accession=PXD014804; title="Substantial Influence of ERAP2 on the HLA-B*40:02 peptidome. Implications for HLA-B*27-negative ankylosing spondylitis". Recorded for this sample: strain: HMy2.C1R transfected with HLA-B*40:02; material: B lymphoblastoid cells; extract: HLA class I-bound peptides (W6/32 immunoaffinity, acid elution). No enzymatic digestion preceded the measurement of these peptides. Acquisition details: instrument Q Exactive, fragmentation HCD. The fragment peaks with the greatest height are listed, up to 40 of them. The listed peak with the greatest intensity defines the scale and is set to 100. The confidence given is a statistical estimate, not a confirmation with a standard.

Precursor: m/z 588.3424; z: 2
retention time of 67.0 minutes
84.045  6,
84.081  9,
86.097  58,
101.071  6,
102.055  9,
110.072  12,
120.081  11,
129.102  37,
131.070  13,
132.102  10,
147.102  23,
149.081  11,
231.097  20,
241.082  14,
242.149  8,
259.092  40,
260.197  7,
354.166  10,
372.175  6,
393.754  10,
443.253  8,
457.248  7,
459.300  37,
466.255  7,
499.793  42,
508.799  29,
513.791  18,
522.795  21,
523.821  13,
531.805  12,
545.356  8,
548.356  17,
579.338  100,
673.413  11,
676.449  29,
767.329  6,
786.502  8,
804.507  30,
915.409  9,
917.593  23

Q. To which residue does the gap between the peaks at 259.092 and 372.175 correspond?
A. Measured gap 113.083 versus residue mass 113.084: a match to leucine or isoleucine (L/I).

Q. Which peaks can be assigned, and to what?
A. immonium E-18 = 84.045, immonium K-17 = 84.081, immonium L/I = 86.097, immonium Q = 101.071, a1 = 102.055, immonium F = 120.081, y1 = 132.102, a2 = 231.097, b2-18 = 241.082, LQ internal = 242.149, b2 = 259.092, b3-18 = 354.166, b3 = 372.175, b7-18^2+ = 457.248, y7^2+ = 459.300, b7^2+ = 466.255, b8-18^2+ = 513.791, b8^2+ = 522.795, y8^2+ = 523.821, KRFI internal = 545.356, y4 = 548.356, parent-18^2+ = 579.338, y5 = 676.449, y6 = 804.507, y7 = 917.593

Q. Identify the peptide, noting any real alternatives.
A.
1) EELQKRFIL (prob. 0.99)